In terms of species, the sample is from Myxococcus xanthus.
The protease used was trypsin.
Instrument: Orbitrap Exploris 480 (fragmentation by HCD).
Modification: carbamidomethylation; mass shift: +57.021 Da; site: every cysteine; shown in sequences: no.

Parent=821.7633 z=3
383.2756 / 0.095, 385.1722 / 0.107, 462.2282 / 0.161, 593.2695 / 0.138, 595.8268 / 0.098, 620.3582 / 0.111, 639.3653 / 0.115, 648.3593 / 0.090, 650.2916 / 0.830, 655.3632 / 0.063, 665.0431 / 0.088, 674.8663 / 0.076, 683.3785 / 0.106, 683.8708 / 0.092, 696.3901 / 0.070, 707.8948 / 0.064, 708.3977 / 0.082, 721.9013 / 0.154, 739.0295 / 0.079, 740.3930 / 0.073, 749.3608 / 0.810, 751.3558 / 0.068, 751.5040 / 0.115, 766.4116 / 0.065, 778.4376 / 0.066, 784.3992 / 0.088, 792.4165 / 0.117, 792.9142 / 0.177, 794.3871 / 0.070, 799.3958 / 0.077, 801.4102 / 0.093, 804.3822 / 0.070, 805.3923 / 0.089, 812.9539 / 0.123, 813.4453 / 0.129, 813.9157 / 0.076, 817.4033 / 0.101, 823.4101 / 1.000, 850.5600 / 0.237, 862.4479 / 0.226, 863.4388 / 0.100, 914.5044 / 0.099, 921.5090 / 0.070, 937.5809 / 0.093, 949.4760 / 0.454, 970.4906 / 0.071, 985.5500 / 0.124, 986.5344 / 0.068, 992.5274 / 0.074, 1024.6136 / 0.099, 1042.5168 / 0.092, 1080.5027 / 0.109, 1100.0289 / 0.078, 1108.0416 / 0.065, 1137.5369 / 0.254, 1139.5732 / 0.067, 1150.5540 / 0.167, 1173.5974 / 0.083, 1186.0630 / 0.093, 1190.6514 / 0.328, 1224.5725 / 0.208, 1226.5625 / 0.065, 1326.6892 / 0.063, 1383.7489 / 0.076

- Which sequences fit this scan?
  LIRPGTIVSSNTSGMSIVGMTEGR
P(correct): 99%

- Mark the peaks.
  462.2282 [y4] | 593.2695 [y5] | 650.2916 [y6] | 749.3608 [y7] | 862.4479 [y8] | 949.4760 [y9] | 1080.5027 [y10] | 1137.5369 [y11] | 1224.5725 [y12] | 383.2756 [b3] | 850.5600 [b8] | 937.5809 [b9] | 1024.6136 [b10] | 620.3582 [b12²⁺] | 1383.7489 [b14] | 801.4102 [b16²⁺] | 655.3632 [b13-NH3²⁺] | 683.3785 [b14-H2O²⁺] | 683.8708 [b14-NH3²⁺] | 792.4165 [b16-H2O²⁺] | 792.9142 [b16-NH3²⁺] | 992.5274 [b20-H2O²⁺] | 1108.0416 [b22-NH3²⁺]